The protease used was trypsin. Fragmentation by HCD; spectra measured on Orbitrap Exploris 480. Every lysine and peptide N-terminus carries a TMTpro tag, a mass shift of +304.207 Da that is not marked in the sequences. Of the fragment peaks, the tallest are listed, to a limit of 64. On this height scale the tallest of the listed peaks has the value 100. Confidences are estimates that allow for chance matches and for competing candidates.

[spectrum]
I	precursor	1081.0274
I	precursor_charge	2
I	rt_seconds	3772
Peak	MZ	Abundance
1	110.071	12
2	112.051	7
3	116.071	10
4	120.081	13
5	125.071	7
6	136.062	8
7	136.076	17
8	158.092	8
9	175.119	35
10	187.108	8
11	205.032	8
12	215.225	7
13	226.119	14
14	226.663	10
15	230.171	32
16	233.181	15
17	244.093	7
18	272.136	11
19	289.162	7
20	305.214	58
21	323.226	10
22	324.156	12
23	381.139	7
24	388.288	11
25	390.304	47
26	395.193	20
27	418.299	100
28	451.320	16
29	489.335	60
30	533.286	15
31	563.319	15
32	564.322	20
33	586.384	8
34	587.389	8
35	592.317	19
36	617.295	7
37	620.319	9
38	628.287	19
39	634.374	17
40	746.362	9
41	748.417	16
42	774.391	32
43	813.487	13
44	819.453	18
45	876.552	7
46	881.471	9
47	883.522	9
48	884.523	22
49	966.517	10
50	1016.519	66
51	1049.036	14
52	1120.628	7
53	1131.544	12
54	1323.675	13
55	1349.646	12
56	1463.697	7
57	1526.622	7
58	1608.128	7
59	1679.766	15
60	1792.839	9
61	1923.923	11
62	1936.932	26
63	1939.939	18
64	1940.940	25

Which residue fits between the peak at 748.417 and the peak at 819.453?
The spacing of 71.036 matches alanine (A), whose residue mass is 71.037.

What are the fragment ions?
120.081 (imm. F); 158.092 (y1-NH3); 175.119 (y1); 272.136 (y2-NH3); 289.162 (y2); 305.214 (intact tag); 390.304 (a1); 418.299 (b1); 533.286 (y4); 620.319 (y5); 634.374 (b3); 748.417 (b4); 774.391 (y7-CH4SO); 819.453 (b5); 966.517 (b6); 1016.519 (y9-CH4SO); 1049.036 (precursor-CH4SO(2+)); 1131.544 (y10-CH4SO); 1323.675 (b9); 1349.646 (y12-CH4SO); 1463.697 (y13-CH4SO); 1679.766 (y15-CH4SO)

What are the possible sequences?
LSENAFDLEAM(ox)SMLNR (very strong, 99%)